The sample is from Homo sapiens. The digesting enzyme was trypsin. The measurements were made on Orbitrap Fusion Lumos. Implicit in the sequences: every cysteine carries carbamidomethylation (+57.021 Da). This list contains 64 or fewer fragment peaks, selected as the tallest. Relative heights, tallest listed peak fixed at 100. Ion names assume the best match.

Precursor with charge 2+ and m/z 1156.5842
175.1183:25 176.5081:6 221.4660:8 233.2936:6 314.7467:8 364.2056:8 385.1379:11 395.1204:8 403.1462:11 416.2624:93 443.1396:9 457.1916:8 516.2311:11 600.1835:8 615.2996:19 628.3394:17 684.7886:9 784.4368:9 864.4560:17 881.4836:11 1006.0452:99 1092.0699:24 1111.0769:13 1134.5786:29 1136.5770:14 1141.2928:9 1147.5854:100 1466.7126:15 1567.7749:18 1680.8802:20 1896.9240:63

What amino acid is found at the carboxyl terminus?
Arginine, symbol R.

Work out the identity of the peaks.
ion	m/z
y1	175.1183
b4-H2O	385.1379
b4	403.1462
y3	416.2624
b5	516.2311
b6	615.2996
y5	628.3394
y6	784.4368
y7	881.4836
y18^2	1006.0452
y20^2	1092.0699
y10-NH3	1136.5770
precursor-H2O^2	1147.5854
y13-NH3	1466.7126
y14-NH3	1567.7749
b18	1896.9240

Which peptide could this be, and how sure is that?
EGDTLVLTCAVTGNPRPN(deam)QIR
Match confidence: 99%

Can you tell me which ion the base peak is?
Identity of m/z 1147.5854: precursor-H2O^2 - the whole peptide after loss of water.

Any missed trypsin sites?
Count: 0.

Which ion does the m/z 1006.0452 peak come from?
m/z 1006.0452: y18^2, the last 18 residues (TLVLTCAVTGNPRPNQIR), charge 2+.